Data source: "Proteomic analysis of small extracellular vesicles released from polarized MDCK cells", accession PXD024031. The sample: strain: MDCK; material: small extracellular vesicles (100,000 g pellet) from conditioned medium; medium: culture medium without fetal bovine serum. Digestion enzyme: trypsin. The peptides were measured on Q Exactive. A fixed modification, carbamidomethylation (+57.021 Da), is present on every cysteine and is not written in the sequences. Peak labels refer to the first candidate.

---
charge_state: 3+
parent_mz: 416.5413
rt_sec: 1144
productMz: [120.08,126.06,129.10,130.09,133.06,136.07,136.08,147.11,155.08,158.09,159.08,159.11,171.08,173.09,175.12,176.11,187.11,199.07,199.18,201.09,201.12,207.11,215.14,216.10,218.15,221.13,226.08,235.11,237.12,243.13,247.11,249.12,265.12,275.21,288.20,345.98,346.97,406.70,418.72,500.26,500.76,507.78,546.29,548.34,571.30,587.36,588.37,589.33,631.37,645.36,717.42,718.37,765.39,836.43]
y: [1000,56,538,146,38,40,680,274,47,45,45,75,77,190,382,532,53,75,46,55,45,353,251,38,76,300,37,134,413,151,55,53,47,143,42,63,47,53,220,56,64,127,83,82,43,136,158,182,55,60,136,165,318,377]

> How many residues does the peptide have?
The peptide has 11 residues.

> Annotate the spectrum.
147.11 [y1], 275.21 [y2], 548.34 [y5], 765.39 [y7], 836.43 [y8], 418.72 [y8^2+], 249.12 [b2], 129.10 [y1-H2O], 130.09 [y1-NH3], 221.13 [a2], 159.11 [internal SV-CO], 187.11 [internal SV], 207.11 [internal YA-CO], 235.11 [internal YA], 237.12 [internal TY-CO], 247.11 [internal TY-H2O], 265.12 [internal TY], 120.08 [imm F], 136.08 [imm Y]

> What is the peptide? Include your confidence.
FTYAGCSSVKK
Reliability: 99%
Lower-ranked matches: none

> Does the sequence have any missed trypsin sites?
No cut occurred after K10, so the count is 1.

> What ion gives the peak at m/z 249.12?
The ion at m/z 249.12 is b2, corresponding to the first 2 residues (FT), charge 1+.

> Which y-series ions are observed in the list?
y1, y2, y5, y7 and y8.

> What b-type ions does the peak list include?
b2.